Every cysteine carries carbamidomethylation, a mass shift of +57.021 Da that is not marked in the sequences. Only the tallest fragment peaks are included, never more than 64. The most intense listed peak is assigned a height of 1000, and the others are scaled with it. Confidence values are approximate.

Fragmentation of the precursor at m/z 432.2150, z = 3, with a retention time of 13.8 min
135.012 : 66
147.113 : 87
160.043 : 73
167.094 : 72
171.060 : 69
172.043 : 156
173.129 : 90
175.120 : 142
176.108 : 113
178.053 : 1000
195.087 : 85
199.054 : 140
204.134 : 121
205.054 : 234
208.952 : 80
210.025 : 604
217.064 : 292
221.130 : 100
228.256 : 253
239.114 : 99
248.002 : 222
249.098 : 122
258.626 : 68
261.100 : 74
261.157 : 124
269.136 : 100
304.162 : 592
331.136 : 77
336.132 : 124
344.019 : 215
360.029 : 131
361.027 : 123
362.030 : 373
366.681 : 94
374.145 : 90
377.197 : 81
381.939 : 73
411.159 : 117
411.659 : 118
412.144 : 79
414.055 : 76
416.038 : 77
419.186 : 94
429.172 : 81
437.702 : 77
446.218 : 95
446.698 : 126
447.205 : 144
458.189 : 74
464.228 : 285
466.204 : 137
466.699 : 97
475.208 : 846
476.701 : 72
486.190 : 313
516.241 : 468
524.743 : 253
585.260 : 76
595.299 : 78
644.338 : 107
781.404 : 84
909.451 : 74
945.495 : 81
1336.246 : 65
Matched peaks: y1 at 175.120, y2 at 304.162, y3 at 419.186, y4 at 516.241, y4²⁺ at 258.626, y5 at 644.338, y6 at 781.404, y7 at 909.451, y7-H2O²⁺ at 446.218, a2 at 221.130
ID: FTHQHKPDER (very high, 99%)
Mods: none
Calculated monoisotopic mass: 1293.6214 Da
Precursor mass error: +1.3 ppm
Backbone bonds with an ion: 7 of 9
Protein: Myosin-2 essential light chain isoform X1 (LOC112453765, A0A6J1PLB3)
Position in protein: 59-68
Observed mass: 1293.623 Da

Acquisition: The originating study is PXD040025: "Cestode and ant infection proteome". Sample: Temnothorax nylanderi. Haemolymph in ammonium bicarbonate, reduced (DTT), alkylated (iodoacetamide), LysC/trypsin digested, C18 StageTip; nanoLC 50 cm C18, 90 min gradient, Orbitrap Exploris 480 Top20 DDA with HCD. For digestion, trypsin was used. Fragmentation method: HCD.